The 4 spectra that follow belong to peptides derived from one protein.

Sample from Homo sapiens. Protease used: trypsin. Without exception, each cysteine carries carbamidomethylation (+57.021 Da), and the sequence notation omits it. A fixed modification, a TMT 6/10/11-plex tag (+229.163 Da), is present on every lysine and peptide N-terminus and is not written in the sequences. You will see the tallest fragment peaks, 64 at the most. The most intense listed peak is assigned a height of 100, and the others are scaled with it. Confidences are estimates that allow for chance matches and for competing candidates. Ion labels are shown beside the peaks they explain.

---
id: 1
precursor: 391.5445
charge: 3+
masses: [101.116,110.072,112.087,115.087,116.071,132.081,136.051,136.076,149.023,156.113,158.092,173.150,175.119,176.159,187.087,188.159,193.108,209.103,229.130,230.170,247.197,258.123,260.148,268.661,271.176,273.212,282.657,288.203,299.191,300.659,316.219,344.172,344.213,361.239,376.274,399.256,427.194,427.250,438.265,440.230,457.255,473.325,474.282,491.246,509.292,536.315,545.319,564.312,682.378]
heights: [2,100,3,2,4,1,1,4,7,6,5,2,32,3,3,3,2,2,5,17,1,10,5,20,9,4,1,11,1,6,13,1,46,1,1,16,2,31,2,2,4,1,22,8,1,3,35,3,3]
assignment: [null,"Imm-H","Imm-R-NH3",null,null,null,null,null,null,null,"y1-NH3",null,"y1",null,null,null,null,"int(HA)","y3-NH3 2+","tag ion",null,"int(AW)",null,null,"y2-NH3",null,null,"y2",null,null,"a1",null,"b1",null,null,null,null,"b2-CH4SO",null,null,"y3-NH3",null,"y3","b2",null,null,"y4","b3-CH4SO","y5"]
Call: NM[Oxidation]HAWLR
P(correct): 0.99

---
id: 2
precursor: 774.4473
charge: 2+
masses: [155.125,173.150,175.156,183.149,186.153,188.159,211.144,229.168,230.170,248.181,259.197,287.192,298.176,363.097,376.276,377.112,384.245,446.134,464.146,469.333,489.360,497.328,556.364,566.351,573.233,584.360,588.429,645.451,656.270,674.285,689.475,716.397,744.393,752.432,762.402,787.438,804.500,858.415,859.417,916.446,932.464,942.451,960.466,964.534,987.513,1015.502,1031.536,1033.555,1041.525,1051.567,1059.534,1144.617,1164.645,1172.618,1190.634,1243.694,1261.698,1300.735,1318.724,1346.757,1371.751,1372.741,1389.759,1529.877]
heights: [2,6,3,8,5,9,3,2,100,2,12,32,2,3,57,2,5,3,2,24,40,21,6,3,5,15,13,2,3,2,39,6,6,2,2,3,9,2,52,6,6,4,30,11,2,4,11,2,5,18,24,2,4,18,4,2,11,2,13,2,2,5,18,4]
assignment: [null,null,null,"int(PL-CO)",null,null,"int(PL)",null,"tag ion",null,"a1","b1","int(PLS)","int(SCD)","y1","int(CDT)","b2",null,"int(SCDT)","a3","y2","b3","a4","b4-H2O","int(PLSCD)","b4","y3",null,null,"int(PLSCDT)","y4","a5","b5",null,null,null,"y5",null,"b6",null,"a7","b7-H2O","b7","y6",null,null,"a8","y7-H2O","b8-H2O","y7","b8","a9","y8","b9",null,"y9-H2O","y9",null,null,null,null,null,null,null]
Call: GPLSCDTVLK
P(correct): 0.99

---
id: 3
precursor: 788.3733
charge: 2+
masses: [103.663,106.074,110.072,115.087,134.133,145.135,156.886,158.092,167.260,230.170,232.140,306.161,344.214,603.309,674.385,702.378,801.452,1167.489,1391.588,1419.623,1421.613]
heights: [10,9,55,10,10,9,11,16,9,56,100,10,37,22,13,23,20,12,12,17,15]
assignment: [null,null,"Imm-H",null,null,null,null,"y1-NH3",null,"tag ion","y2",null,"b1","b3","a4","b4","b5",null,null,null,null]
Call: NVCVVHCMDGR
P(correct): 0.99

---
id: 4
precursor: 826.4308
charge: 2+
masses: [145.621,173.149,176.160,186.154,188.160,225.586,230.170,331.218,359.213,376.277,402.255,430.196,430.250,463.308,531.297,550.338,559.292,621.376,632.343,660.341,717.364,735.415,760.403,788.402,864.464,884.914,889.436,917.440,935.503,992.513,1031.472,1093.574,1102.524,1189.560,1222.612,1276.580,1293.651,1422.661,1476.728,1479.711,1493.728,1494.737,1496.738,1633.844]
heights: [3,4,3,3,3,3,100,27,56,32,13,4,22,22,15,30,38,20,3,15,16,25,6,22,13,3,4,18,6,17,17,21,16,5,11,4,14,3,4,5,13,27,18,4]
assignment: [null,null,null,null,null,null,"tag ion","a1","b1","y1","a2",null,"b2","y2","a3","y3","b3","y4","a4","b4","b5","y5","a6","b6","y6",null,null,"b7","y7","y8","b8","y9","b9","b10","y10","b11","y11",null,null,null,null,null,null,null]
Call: EAETGAENASSK
P(correct): 0.99

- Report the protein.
  Cyclin-G-associated kinase (GAK, O14976).

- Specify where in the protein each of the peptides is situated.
  GPLSCDTVLK (141-150), NMHAWLR (491-497), NVCVVHCMDGR (502-512), EAETGAENASSK (802-813).

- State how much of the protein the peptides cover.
  Coverage 3% (40/1311 residues).